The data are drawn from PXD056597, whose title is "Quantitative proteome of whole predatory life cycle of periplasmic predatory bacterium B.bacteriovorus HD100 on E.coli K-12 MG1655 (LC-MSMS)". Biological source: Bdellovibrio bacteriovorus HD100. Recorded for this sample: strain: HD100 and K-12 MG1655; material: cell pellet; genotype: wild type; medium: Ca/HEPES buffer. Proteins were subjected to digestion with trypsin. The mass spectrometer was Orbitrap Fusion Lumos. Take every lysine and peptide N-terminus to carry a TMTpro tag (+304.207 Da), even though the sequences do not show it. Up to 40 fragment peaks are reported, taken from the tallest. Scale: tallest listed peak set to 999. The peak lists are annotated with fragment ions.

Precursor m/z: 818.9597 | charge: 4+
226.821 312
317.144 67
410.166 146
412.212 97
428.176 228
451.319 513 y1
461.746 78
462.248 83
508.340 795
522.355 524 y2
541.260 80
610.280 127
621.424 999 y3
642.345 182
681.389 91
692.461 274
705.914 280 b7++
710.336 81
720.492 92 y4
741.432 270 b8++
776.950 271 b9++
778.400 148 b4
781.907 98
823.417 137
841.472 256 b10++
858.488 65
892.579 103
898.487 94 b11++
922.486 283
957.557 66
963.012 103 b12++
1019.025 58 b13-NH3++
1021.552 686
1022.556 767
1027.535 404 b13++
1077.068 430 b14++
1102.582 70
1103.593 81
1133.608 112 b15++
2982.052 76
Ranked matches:
* AWTDISKAAENEEVIEGTVVAK | high
Mods: only the fixed ones | Elemental formula: C127[13C]21H241N29[15N]6O46 | Theoretical neutral mass: 3271.8122 Da | Precursor error: -0.8 ppm | Share of listed intensity explained: 47% | Backbone bonds with an ion: 14 of 21 | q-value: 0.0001 | From protein: Small ribosomal subunit protein bS1 (rpsA, Q6MP05) | Protein positions: 128-149 | Neutral mass: 3271.810 Da | Order not shown by the fragments: A1-D4, I5-K7, E16-T18
Further peaks fit a co-eluting peptide: EM[Oxidation]EIVVPDSQLSLAIGK, 3+, precursor 818.46. Ions: y2 508.340, y4 692.461, b3 710.336, b4 823.417, y6 892.579, b5 922.486, b6 1021.552